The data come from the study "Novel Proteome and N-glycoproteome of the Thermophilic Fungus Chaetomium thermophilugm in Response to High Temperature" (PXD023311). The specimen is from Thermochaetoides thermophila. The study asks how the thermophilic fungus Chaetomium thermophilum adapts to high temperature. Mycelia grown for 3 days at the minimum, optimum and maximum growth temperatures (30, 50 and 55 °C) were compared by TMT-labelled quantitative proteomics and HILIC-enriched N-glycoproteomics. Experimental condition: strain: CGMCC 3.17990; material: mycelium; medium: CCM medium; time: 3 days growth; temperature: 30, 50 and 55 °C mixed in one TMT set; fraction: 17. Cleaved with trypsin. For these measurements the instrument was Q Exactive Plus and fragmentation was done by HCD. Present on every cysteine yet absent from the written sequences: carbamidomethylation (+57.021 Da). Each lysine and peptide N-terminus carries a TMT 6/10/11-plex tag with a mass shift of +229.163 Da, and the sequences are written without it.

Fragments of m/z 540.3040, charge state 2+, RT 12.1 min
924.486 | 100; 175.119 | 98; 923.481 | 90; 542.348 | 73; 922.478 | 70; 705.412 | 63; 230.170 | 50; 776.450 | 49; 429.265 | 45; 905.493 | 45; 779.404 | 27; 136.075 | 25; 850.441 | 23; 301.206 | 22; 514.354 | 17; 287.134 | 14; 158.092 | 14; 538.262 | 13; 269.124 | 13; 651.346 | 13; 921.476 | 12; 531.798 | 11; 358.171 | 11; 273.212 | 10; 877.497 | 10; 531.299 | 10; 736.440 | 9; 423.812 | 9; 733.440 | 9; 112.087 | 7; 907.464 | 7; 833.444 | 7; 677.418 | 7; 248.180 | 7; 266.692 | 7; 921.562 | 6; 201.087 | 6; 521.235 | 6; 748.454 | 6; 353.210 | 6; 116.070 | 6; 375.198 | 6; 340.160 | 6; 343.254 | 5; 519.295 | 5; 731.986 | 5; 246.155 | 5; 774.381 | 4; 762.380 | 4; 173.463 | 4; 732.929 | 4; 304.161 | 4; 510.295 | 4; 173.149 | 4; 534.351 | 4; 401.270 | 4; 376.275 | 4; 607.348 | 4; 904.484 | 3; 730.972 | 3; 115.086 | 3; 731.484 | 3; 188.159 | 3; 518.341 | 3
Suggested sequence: AQIYAER
Conf.: 0.99
Chemical formula: C45[13C]4H79N12[15N]O14
Monoisotopic mass: 1078.5974 Da
Precursor mass error: -3.7 ppm
Matched intensity: 60%
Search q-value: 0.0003
Organism: Chaetomium thermophilum
Residues whose order the peaks leave open: none
Interpreted peaks: 112.087 is immonium R-NH3; 136.075 is immonium Y; 158.092 is y1-NH3; 175.119 is y1; 201.087 is internal-AE; 230.170 is cleaved tag; 273.212 is a1; 287.134 is y2-NH3; 301.206 is b1; 304.161 is y2; 358.171 is y3-NH3; 375.198 is y3; 401.270 is a2; 429.265 is b2; 514.354 is a3; 521.235 is y4-NH3; 531.299 is prec-H2O 2+; 531.798 is prec-H2O 2+ isotope; 538.262 is y4; 542.348 is b3; 651.346 is y5; 677.418 is a4; 705.412 is b4; 748.454 is a5; 762.380 is y6-NH3; 776.450 is b5; 779.404 is y6; 877.497 is a6; 905.493 is b6